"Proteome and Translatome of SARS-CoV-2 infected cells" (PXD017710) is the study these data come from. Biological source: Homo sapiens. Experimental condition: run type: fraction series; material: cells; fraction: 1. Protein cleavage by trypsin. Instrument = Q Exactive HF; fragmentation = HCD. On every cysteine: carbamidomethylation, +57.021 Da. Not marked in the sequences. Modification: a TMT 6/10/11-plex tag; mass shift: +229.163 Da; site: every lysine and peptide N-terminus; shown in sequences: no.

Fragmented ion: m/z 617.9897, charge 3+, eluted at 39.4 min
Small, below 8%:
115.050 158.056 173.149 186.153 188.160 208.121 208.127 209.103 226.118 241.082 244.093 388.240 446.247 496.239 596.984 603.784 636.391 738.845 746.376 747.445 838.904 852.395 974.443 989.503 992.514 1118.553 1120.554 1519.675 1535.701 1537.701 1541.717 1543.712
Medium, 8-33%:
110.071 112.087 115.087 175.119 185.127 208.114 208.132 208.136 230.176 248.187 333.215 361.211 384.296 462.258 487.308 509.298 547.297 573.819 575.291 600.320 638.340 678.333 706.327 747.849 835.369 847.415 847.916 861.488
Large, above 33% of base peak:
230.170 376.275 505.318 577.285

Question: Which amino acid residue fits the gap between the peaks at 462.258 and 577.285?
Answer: Observed difference: 115.027. Matching residue: aspartate (D). Residue mass: 115.027.

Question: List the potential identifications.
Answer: MTDEERNELEK (prob. 99%)

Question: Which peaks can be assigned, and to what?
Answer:
y_1: 376.275
y_2: 505.318
y_4: 747.445
y_5: 861.488
y_6^2: 509.298
y_7^2: 573.819
y_8^2: 638.340
y_10^2: 746.376
b_1: 361.211
b_2: 462.258
b_3: 577.285
b_4: 706.327
b_5: 835.369
b_6^2: 496.239
b_10^2: 738.845
y_2-H2O: 487.308
b_6-NH3: 974.443
a_1: 333.215
a_4: 678.333
imm. R-NH3: 112.087
intact tag: 230.170

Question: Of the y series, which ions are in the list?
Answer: y1, y2, y4, y5, y6, y7, y8 and y10.

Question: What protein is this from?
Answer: Dystonin (DST, Q03001), residues 1506 to 1516.

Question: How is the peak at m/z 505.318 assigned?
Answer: The ion y_2 accounts for m/z 505.318: the last 2 residues (EK), charge 1+.

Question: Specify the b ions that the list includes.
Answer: b1, b2, b3, b4, b5, b6 and b10.